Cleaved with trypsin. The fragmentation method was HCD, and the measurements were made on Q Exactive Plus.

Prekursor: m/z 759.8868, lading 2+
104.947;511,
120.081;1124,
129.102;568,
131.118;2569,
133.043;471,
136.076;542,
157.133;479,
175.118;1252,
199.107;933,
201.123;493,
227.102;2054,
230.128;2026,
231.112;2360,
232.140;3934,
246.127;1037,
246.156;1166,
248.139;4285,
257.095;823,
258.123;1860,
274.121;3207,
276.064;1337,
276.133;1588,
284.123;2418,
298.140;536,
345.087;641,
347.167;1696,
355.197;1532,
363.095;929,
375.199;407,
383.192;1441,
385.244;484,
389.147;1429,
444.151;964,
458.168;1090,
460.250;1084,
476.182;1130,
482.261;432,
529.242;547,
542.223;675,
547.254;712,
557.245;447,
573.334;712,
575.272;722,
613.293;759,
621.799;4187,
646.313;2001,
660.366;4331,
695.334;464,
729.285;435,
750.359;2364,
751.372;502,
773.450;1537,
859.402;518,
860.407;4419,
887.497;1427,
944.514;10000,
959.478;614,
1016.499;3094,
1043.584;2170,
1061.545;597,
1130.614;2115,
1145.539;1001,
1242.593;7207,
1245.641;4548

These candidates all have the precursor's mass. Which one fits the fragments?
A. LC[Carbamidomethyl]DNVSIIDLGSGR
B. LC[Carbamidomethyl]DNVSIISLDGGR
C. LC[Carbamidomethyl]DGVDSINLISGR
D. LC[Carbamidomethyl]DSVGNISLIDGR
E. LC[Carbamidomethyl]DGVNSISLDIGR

Best fit: D
Matched ions (b and y): 6 for A, 6 for B, 6 for C, 16 for D and 11 for E.

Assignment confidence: fairly high, 90%
Matched peaks: y1 (175.118), y2 (232.140), y3 (347.167), y4 (460.250), y5 (573.334), y6 (660.366), y7 (773.450), y8 (887.497), y9 (944.514), y10 (1043.584), y11 (1130.614), y12 (1245.641), b2 (274.121), b3 (389.147), b4 (476.182), b8 (859.402), b4-H2O (458.168), b7-NH3 (729.285), a2 (246.127), p-NH3++ (751.372), internal IS (201.123), internal C[Carbamidomethyl]D (276.064), internal C[Carbamidomethyl]DS-H2O (345.087), internal C[Carbamidomethyl]DS (363.095), imm(C(cam)) (133.043)
Apparently also in the isolation window: QFPEGVVDAAEEAR, charge 2, m/z 759.37; its peaks: y2 (246.156), b2 (276.133), y3 (375.199), y6 (646.313), y8 (860.407), y9 (959.478), y10 (1016.499), y11 (1145.539), y12 (1242.593)